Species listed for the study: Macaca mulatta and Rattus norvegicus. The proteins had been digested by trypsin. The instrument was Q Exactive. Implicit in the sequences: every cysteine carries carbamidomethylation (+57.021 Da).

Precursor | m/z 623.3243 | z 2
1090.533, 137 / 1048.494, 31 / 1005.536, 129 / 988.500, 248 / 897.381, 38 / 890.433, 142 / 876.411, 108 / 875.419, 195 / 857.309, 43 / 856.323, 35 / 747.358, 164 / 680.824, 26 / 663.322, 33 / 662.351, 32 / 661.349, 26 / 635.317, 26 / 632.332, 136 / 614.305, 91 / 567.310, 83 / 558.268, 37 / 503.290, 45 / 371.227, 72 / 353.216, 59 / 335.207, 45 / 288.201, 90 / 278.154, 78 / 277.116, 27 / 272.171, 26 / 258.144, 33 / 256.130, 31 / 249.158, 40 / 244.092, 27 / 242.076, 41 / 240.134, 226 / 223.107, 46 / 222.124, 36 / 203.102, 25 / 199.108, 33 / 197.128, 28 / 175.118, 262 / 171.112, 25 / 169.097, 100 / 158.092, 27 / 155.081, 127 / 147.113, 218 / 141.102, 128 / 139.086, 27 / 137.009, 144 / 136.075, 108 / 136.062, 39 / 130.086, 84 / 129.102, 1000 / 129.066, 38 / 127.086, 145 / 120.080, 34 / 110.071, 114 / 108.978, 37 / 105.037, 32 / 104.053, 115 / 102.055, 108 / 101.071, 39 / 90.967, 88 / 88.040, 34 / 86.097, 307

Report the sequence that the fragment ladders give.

The precursor is at m/z 623.3243, its charge is 2+, and its neutral mass is 1244.634 Da.

y ions in order from the C-terminus, measured from water plus a proton (19.018):
y1 175.118: +156.100 = R
y2 288.201: +113.083 = L/I
y4 503.290: +215.089 = perhaps N + T, or Q + S (order unknown)
y5 632.332: +129.042 = E
y6 747.358: +115.026 = D
y7 875.419: +128.061 = Q
y8 988.500: +113.081 = L/I
The last y ion falls 257.14 short of MH+, which corresponds to perhaps E + K, or R + T (order unknown)

Starting from a proton (1.007), the b series reads from the N-terminus:
b2 258.144: +257.137 = perhaps E + K, or R + T (order unknown)
b3 371.227: +113.083 = L/I
b5 614.305: +243.078 = perhaps D + Q, or E + N (order unknown)

What the steps support is <257.137>LQDE<215.089>LR; they leave the rest open. L is written for L/I.

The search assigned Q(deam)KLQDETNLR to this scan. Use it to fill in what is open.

257.137 = Q(deam)K (calculated 257.138)
215.089 = TN (calculated 215.091)
The whole peptide comes to 1244.636 Da, against 1244.634 measured.

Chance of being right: 99%
Ion assignments: 86.10 L/I immonium | 175.12 y1 | 988.50 y8 | 240.13 b2-18 | 875.42 y7 | 747.36 y6 | 632.33 y5 | 102.06 a1 | 614.31 b5 | 288.20 y2 | 371.23 b3 | 353.22 b3-18 | 503.29 y4 | 101.07 Q immonium | 88.04 D immonium | 258.14 b2 | 158.09 y1-17